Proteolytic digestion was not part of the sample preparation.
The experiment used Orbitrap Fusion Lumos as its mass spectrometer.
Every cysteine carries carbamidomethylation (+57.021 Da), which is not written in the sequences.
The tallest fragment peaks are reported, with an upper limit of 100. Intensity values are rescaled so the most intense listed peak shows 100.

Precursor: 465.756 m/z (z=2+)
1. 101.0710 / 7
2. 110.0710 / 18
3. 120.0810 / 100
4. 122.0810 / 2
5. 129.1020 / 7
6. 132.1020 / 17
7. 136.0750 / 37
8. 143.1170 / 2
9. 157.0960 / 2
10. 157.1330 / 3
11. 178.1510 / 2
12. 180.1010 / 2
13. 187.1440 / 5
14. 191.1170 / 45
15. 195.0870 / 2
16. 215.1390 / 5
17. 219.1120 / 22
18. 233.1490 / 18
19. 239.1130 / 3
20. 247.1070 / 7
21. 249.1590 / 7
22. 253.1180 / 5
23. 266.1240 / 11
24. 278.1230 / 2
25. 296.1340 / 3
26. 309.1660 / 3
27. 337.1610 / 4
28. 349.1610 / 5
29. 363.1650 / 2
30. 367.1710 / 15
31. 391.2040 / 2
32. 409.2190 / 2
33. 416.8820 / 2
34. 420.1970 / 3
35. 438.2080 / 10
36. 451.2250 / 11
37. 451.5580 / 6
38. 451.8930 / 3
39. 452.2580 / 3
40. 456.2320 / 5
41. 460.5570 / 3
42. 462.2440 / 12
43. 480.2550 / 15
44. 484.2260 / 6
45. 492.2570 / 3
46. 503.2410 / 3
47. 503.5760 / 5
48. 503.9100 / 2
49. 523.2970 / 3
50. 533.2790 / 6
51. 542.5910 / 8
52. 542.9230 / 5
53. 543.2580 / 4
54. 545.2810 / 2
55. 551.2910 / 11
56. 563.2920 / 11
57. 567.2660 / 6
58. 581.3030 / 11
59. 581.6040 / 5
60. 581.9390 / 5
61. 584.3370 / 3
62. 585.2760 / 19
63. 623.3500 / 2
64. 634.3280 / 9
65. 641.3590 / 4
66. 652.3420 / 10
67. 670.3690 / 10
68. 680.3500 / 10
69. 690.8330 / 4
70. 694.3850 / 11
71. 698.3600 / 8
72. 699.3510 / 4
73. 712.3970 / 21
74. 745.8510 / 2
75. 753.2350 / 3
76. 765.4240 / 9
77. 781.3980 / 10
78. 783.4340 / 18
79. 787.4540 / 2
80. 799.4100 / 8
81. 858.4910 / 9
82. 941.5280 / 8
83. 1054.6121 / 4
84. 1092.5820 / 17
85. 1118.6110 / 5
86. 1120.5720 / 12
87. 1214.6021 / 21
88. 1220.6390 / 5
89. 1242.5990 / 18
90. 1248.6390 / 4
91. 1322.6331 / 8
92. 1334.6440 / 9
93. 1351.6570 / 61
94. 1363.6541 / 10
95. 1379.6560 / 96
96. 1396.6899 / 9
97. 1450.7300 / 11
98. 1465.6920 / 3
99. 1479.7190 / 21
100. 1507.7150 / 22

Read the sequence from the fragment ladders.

The 2+ precursor ion, m/z 465.756, has neutral mass 929.497 Da.

y ladder (C-terminus first), start = water + proton (19.018):
y1 132.1020: +113.0842 = L/I
y2 233.1490: +101.0470 = T
y 584.3370: +351.1880 = a gap, not read here
y 641.3590: +57.0220 = G
y 712.3970: +71.0380 = A
y 783.4340: +71.0370 = A
From the last y ion to the intact peptide (MH+): 147.07 = F

Beginning at a proton (1.007), read the b ions from the N-terminus:
b2 219.1120: +218.1047 = a gap (could be A + F, in either order)
b 484.2260: +265.1140 = a gap (could be H + Q, in either order)
b 585.2760: +101.0500 = T
b 698.3600: +113.0840 = L/I
b 799.4100: +101.0500 = T
Delta (MH+ - H2O - last b): 113.08 = L/I

The complement of y 584.3370 lies 137.05 from b 484.2260: H

Match = FAAGHTLTL, mass (calc.) = 929.497 Da. The mass differences alone cannot distinguish L from I.

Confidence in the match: 0.99
Assignments: 110.07 [imm H]; 120.08 [imm F]; 132.10 [y1]; 191.12 [a2]; 215.14 [y2-H2O]; 219.11 [b2]; 233.15 [y2]; 266.12 [int AGH]; 278.12 [int GHT-H2O]; 296.13 [int GHT]; 337.16 [int AAGH]; 367.17 [int AGHT]; 391.20 [b8-H2O²⁺]; 409.22 [int GHTL]; 456.23 [a5]; 484.23 [b5]; 567.27 [b6-H2O]; 584.34 [y5]; 585.28 [b6]; 623.35 [y6-H2O]; 641.36 [y6]; 670.37 [a7]; 680.35 [b7-H2O]; 694.39 [y7-H2O]; 698.36 [b7]; 712.40 [y7]; 765.42 [y8-H2O]; 781.40 [b8-H2O]; 783.43 [y8]; 799.41 [b8]